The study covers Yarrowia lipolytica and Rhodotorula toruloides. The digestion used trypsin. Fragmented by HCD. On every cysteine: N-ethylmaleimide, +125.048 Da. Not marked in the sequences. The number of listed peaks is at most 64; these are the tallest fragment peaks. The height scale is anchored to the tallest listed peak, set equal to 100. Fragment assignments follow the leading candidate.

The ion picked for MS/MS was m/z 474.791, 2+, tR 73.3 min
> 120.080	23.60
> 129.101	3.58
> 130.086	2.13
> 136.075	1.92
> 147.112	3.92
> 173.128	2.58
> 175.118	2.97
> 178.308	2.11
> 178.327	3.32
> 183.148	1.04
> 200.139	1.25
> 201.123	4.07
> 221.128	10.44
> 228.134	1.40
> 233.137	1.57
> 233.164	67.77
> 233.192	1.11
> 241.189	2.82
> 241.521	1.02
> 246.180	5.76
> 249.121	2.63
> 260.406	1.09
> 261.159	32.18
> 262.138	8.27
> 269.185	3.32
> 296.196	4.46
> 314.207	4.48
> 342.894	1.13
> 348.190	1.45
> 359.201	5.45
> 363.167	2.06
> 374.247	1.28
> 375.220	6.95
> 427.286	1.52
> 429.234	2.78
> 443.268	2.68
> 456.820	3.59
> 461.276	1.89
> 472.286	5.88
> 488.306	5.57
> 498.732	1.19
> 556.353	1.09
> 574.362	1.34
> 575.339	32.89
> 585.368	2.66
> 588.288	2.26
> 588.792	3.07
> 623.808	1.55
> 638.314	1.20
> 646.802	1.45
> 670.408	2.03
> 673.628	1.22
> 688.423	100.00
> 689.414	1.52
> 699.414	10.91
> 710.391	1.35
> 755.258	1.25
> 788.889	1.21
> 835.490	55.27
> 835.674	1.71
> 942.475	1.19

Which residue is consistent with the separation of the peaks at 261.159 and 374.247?
The difference is 113.088, which corresponds to leucine or isoleucine (L/I), residue mass 113.084.

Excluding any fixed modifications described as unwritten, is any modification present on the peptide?
Negative.

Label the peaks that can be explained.
688.423	y6
233.164	a2
835.490	y7
575.339	y5
261.159	b2
120.080	imm(F)
262.138	y2
375.220	y3
488.306	y4
314.207	int. ISL
296.196	int. ISL-H2O
201.123	int. IS
147.112	y1
129.101	y1-H2O
429.234	int. SLLD
443.268	b4-H2O
173.128	int. IS-CO
130.086	y1-NH3
670.408	y6-H2O
461.276	b4
348.190	int. FIS
574.362	b5
374.247	b3
556.353	b5-H2O

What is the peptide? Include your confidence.
IFISLLDK
ID confidence: very high